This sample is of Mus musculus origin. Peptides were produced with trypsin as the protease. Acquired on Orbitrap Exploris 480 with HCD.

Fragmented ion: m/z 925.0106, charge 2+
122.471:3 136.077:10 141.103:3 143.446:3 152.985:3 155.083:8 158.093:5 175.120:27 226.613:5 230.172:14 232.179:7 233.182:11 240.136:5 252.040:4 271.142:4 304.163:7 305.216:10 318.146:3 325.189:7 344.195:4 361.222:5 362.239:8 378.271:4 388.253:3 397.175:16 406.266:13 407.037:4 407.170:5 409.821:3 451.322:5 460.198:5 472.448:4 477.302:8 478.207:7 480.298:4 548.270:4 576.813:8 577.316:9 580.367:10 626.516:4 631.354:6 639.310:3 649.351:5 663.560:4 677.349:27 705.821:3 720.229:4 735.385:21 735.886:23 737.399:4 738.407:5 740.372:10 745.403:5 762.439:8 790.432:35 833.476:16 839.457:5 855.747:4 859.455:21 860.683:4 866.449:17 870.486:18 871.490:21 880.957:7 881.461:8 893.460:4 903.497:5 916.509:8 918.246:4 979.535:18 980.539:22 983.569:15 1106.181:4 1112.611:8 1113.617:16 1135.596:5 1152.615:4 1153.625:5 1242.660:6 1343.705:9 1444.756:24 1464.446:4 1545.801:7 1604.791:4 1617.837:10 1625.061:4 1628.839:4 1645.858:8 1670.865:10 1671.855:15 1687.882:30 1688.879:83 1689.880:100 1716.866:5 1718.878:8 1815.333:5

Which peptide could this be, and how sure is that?
(tmtpro)-TTTEELPAAAQAVSR (prob. 99%)

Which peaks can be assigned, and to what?
175.120 y1
361.222 y3
631.354 y6
870.486 y9
983.569 y10
1112.611 y11
406.266 b1
737.399 b4
866.449 b5
979.535 b6
158.093 y1-17
344.195 y3-17
378.271 a1
580.367 a3
305.216 intact tag
980.539 b6 iso1